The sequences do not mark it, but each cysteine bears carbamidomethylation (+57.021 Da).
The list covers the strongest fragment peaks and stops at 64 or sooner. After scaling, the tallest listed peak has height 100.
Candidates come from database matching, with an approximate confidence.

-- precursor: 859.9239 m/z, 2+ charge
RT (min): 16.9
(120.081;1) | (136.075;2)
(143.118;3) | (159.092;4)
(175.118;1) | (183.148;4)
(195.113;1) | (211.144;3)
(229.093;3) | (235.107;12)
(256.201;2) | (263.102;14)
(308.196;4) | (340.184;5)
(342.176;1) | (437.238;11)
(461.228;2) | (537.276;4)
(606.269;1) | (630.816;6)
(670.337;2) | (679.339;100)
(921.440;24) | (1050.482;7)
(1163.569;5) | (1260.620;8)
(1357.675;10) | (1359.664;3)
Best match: DFVPPIEPASESQFR (prob. 99%)
Modified residues: none; Elemental formula: C78H115N19O25; Precursor mass error: +1.2 ppm; Matched intensity: 93%; Backbone bonds with an ion: 8 of 14; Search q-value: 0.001; Organism: Dictyostelium discoideum; Neutral mass: 1717.833 Da; Order not fixed by the main ion series: D1-F2, P8-E11, S12-F14
Explained peaks: {"imm F": 120.081, "y1": 175.118, "int(PI-CO)": 183.148, "int(PP)": 195.113, "int(PI)": 211.144, "a2": 235.107, "b2": 263.102, "int(PPI)": 308.196, "int(PIE)": 340.184, "int(PPIE)": 437.238, "y8(2+)": 461.228, "y4": 537.276, "y11(2+)": 630.816, "y12-H2O(2+)": 670.337, "y12(2+)": 679.339, "y8": 921.440, "y9": 1050.482, "y10": 1163.569, "y11": 1260.620, "y12": 1357.675}

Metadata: The study covers Dictyostelium discoideum and Salmonella enterica subsp. enterica serovar Typhimurium str. 14028S. Recorded for this sample: fraction: gel slice 1. Protease used: trypsin. Instrument and fragmentation method: Q Exactive, HCD.